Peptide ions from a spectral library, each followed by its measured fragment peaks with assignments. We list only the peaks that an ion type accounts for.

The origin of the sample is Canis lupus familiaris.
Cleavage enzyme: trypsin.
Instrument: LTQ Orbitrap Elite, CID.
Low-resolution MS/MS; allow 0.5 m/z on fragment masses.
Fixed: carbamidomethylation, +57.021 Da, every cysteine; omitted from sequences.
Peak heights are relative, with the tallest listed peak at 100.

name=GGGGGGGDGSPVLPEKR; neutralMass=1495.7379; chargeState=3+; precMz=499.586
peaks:
286.13 / 21 b5
461.63 / 100 y15^3+
463.60 / 12 y8^2+
480.76 / 81 y16^3+
491.94 / 38 y9^2+
493.65 / 24 parent-18^3+
549.41 / 29 y10^2+
577.74 / 53 y11^2+
606.50 / 100 y12^2+
634.96 / 75 y13^2+
663.45 / 35 y14^2+
692.16 / 30 y15^2+
Confidence: near certain